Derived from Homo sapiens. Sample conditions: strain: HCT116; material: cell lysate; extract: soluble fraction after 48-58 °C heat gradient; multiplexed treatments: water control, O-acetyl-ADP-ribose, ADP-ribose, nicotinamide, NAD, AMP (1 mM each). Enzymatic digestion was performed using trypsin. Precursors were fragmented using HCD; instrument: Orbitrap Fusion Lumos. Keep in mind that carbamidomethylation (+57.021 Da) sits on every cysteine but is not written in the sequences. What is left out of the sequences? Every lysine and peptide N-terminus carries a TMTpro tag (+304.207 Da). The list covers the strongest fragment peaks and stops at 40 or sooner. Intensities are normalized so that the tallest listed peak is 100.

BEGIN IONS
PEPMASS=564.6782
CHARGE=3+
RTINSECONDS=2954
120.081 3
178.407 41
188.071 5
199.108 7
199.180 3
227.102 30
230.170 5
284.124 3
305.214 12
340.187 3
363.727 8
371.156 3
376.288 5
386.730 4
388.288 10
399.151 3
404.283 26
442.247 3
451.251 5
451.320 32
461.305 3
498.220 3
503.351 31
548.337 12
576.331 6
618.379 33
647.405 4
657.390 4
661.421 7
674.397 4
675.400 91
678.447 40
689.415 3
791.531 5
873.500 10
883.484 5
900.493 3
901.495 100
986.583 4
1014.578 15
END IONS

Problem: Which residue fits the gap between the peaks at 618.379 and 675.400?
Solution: Gap: 57.021 | Match: glycine (G) | Residue mass: 57.021

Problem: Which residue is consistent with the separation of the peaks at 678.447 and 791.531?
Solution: Observed 113.084, residue mass 113.084, matched to leucine or isoleucine (L/I).

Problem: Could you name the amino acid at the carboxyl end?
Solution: That is lysine (K).

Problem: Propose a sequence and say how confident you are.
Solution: VVN[+0.9840]GPEILNK - 0.99

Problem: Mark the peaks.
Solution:
b6 901.495
b4 675.400
y3 678.447
b3 618.379
y1 451.320
b2 503.351
int(PE) 227.102
b1 404.283
b7 1014.578
y2-NH3 548.337
intact tag 305.214
a6 873.500
int(PE-CO) 199.108
y3-NH3 661.421
y4 791.531
b6-H2O 883.484
a1 376.288
a4 647.405
b4-H2O 657.390
a7 986.583
int(N[+0.9840]GPE) 399.151
int(GPE) 284.124
int(PEI) 340.187